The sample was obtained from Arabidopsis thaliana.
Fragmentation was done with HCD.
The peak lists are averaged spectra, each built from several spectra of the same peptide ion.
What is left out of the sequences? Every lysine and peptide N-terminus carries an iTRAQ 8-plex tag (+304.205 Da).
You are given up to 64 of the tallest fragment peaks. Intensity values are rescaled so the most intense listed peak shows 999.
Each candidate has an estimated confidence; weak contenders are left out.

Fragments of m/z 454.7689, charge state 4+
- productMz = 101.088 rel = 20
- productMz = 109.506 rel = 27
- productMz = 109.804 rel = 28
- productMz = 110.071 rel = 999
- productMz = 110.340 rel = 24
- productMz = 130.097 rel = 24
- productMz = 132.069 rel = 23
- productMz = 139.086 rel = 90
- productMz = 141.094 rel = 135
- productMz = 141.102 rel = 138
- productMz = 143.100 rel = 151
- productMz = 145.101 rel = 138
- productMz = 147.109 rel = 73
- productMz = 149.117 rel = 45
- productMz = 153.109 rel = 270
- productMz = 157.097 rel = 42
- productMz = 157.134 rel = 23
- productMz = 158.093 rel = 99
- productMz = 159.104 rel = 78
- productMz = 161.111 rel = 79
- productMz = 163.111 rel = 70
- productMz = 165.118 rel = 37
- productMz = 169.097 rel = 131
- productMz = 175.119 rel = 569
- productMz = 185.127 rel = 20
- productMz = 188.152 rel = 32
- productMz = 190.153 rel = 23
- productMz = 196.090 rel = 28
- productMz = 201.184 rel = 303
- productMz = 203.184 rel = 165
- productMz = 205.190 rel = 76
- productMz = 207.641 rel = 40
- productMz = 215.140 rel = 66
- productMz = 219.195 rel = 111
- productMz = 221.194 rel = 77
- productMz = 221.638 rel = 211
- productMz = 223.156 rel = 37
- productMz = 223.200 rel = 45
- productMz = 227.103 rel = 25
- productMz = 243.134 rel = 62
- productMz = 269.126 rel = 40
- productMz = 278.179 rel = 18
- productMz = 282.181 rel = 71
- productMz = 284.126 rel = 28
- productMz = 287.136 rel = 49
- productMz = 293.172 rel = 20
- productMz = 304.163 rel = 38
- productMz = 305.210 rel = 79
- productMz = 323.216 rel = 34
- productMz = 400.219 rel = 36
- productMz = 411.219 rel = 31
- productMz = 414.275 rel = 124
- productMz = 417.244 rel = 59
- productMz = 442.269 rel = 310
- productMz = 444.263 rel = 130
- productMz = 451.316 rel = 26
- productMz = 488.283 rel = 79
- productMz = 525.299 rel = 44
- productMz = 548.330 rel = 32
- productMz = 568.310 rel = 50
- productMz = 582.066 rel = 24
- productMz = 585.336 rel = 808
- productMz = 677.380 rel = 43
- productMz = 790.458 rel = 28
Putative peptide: HIEKDPALER
How sure: 0.99
Lower-ranked matches: n/a
Mods: only the fixed ones
Chemical formula: C66[13C]14H134N22[15N]2O23
Theoretical neutral mass: 1815.0464 Da
Stretches of unproven order: E3-D5
Annotated peaks: 110.071 (immonium H) | 585.336 (y5+) | 175.119 (y1+) | 442.269 (b1+) | 221.638 (b1++) | 141.102 (internal PA-CO) | 169.097 (internal PA) | 414.275 (a1+) | 158.093 (y1-NH3+) | 488.283 (y4+) | 305.210 (tag ion) | 282.181 (internal PAL) | 215.140 (internal IE-CO) | 243.134 (internal IE) | 417.244 (y3+) | 568.310 (y5-NH3+) | 287.136 (y2-NH3+) | 677.380 (internal EKD) | 304.163 (y2+) | 400.219 (y3-NH3+) | 548.330 (internal KD) | 411.219 (internal PALE) | 790.458 (internal IEKD) | 284.126 (internal DPA) | 157.134 (internal AL-CO) | 293.172 (y5++) | 185.127 (internal AL) | 278.179 (b2++)